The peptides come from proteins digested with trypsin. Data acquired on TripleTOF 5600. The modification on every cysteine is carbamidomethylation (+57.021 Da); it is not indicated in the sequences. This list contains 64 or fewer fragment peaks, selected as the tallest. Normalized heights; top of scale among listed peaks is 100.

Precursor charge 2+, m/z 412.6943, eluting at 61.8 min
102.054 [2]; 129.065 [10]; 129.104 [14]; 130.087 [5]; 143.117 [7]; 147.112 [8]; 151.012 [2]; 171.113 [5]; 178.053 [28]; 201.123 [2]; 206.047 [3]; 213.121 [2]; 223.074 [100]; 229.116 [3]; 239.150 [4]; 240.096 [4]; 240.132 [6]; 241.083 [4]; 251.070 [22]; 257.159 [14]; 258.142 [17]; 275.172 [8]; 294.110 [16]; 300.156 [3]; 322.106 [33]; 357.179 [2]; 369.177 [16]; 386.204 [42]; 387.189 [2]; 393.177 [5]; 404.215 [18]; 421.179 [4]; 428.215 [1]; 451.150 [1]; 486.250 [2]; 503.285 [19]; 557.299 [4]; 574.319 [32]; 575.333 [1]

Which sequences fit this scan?
* SSM[+15.9949]EVQK | very high

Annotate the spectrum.
102.054 is immonium E, 129.104 is y1-H2O, 130.087 is y1-NH3, 147.112 is y1, 257.159 is y2-H2O, 258.142 is y2-NH3, 275.172 is y2, 294.110 is a3, 322.106 is b3, 357.179 is EVQ internal, 369.177 is y6 2+, 451.150 is b4, 486.250 is y4-NH3, 503.285 is y4

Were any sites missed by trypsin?
No missed sites.